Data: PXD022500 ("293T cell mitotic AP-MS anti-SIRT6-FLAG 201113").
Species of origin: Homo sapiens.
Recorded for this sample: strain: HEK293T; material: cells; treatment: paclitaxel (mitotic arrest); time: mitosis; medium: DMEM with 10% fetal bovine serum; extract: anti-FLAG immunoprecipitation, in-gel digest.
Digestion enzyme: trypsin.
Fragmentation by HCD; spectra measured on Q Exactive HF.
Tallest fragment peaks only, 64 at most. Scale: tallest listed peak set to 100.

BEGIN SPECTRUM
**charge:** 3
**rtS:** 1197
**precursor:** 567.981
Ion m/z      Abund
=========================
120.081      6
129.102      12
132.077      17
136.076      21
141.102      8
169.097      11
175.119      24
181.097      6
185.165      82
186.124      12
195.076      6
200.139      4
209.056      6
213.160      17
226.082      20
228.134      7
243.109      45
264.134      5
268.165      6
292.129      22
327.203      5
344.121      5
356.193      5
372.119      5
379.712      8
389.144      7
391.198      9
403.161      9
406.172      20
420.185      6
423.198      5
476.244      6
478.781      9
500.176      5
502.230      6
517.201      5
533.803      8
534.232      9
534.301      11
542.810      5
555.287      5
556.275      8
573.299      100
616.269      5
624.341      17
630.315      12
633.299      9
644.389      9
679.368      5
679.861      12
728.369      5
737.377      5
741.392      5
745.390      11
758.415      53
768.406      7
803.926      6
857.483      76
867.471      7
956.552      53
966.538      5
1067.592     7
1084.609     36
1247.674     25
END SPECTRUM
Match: VINQYQVVK(cam)PTAER, 75%
Fragment matches:
y1 175.119
y4 476.244
y5 573.299
y6 758.415
y6(2+) 379.712
y7 857.483
y8 956.552
y8(2+) 478.781
y9 1084.609
y9(2+) 542.810
y10 1247.674
y10(2+) 624.341
y12(2+) 745.390
b2 213.160
b3 327.203
y5-18 555.287
y5-17 556.275
y6-17 741.392
y9-17 1067.592
y9-18(2+) 533.803
y9-17(2+) 534.301
y11-18(2+) 679.368
y11-17(2+) 679.861
b6-18 728.369
a2 185.165
internal IN-28 200.139
internal IN 228.134
internal NQ 243.109
internal QY-28 264.134
internal QY 292.129
internal INQ 356.193
internal YQV 391.198
internal NQY 406.172
internal QYQ 420.185
internal NQYQ 534.232
Y immonium 136.076